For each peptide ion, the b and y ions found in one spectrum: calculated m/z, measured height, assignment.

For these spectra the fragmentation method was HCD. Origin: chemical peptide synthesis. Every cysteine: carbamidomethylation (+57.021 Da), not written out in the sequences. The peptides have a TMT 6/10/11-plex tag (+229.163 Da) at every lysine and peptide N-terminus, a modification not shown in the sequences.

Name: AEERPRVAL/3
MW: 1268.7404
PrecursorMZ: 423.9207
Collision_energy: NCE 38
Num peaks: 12
132.102 36 y1
203.139 14 y2
278.184 4 y5(2+)
301.207 49 b1
302.207 6 y3
356.235 27 y6(2+)
358.200 24 b4(2+)
420.756 71 y7(2+)
430.250 100 b2
485.277 7 y8(2+)
555.361 61 y5
559.292 21 b3

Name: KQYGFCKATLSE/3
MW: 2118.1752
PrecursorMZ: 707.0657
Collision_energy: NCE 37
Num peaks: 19
148.060 35 y1
235.092 59 y2
294.218 43 b1(2+)
358.247 100 b2(2+)
439.779 61 b3(2+)
468.289 67 b4(2+)
541.824 43 b5(2+)
621.839 33 b6(2+)
715.487 24 b2
800.468 49 b7(2+)
835.986 16 b8(2+)
877.519 22 y6
878.550 24 b3
886.510 27 b9(2+)
935.571 18 b4
1037.550 39 y7
1082.640 18 b5
1241.640 27 y9
1242.671 29 b6

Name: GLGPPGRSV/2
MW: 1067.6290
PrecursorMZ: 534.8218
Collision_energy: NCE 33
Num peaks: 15
118.086 4 y1
205.118 28 y2
287.192 23 b1
361.219 2 y3
400.276 33 b2
418.241 2 y4
432.766 100 b7(2+)
457.297 79 b3
476.282 28 b8(2+)
515.294 4 y5
554.350 16 b4
612.346 17 y6
669.368 24 y7
708.424 9 b6
782.452 7 y8

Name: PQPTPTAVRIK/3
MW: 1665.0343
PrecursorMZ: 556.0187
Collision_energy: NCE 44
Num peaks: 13
327.223 4 b1
376.276 100 y1
455.282 89 b2
489.360 45 y2
507.337 21 y7(2+)
589.348 6 b9(2+)
606.387 30 y9(2+)
653.382 32 b4
851.482 6 b6
922.520 10 b7
1013.667 22 y7
1211.767 34 y9
1339.826 7 y10

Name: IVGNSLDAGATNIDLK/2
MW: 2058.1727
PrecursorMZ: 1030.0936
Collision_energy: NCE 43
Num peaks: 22
343.254 100 b1
376.276 51 y1
442.323 38 b2
489.360 83 y2
499.344 19 b3
604.387 23 y3
613.387 27 b4
700.419 22 b5
717.471 7 y4
813.503 9 b6
831.514 7 y5
928.530 33 b7
932.561 5 y6
999.567 8 b8
1003.599 3 y7
1056.589 8 b9
1060.620 4 y8
1127.626 4 b10
1131.657 5 y9
1228.673 2 b11
1246.684 2 y10
1342.716 2 b12

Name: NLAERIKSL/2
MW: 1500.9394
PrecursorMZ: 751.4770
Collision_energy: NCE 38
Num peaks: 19
344.213 100 b1
407.243 8 b5(2+)
423.292 41 y5(2+)
457.297 60 b2
487.813 7 y6(2+)
523.332 9 y7(2+)
528.334 39 b3
576.392 46 y3
579.874 17 y8(2+)
642.414 56 b7(2+)
657.377 56 b4
685.930 47 b8(2+)
689.476 47 y4
813.478 27 b5
845.577 39 y5
926.562 10 b6
974.620 8 y6
1045.657 35 y7
1158.741 24 y8

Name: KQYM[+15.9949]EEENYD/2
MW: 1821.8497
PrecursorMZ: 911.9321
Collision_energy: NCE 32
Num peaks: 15
297.108 21 y2
411.151 4 y3
540.194 1 y4
577.818 21 b5(2+)
587.428 21 b1
642.339 38 b6(2+)
706.860 53 b7(2+)
715.487 11 b2
763.882 100 b8(2+)
845.413 24 b9(2+)
878.550 10 b3
1025.585 3 b4
1154.628 3 b5
1283.671 3 b6
1412.713 3 b7

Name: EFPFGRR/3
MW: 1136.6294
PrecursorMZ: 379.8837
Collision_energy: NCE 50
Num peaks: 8
175.119 68 y1
194.624 1 y3(2+)
316.685 3 y5(2+)
331.220 98 y2
359.213 100 b1
388.242 2 y3
506.281 10 b2
535.310 2 y4

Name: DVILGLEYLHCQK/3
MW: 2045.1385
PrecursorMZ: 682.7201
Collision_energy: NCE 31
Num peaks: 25
345.197 4 b1
376.276 49 y1
401.216 72 y4(2+)
444.266 5 b2
457.758 14 y5(2+)
504.334 32 y2
539.289 20 y6(2+)
557.350 23 b3
603.811 4 y7(2+)
664.365 100 y3
670.434 14 b4
688.863 4 y9(2+)
691.898 25 b10(2+)
727.455 28 b5
745.405 8 y10(2+)
771.913 4 b11(2+)
801.424 48 y4
801.947 4 y11(2+)
840.539 14 b6
851.482 5 y12(2+)
914.508 11 y5
969.582 60 b7
1077.571 3 y6
1132.645 34 b8
1245.729 34 b9

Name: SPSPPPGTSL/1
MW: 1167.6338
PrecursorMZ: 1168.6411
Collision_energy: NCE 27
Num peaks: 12
317.202 7 b1
474.256 3 y5
501.287 24 b3
571.309 13 y6
598.340 2 b4
668.361 100 y7
695.393 3 b5
755.393 2 y8
849.467 4 b7
852.446 24 y9
950.514 8 b8
1037.547 6 b9

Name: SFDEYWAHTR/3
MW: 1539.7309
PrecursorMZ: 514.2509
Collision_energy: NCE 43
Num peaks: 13
175.119 39 y1
207.116 11 y3(2+)
242.635 3 y4(2+)
276.167 20 y2
317.202 19 b1
413.226 28 y3
464.271 17 b2
484.263 54 y4
579.298 100 b3
670.342 23 y5
708.340 49 b4
833.405 3 y6
871.404 7 b5